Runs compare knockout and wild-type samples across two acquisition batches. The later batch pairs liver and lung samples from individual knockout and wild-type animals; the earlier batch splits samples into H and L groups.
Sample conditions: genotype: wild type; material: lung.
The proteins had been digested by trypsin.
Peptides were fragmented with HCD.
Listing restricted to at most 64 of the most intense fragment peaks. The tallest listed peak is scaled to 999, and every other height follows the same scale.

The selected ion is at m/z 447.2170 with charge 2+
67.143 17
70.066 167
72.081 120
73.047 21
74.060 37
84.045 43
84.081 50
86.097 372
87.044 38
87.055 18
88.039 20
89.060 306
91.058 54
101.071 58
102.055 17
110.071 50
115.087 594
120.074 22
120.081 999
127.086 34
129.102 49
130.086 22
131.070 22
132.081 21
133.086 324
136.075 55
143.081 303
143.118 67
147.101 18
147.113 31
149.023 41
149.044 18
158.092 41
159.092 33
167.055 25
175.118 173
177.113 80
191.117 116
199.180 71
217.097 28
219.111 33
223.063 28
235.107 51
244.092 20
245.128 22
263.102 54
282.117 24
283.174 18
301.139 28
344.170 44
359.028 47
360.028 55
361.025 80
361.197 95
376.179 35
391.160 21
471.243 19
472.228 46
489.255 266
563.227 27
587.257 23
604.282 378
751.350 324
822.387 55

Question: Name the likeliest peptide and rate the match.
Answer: AAFDQWR [0.99]

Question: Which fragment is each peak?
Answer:
ion	m/z
imm Q-NH3	84.05
imm D	88.04
imm Q	101.07
a2	115.09
imm F	120.08
b2	143.08
y1-NH3	158.09
imm W	159.09
y1	175.12
int(AF-CO)	191.12
int(AF)	219.11
int(FD-CO)	235.11
int(DQ)	244.09
int(FD)	263.10
y2-NH3	344.17
y2	361.20
y5²⁺	376.18
int(FDQ)	391.16
y3-H2O	471.24
y3-NH3	472.23
y3	489.26
y4-NH3	587.26
y4	604.28
y5	751.35
y6	822.39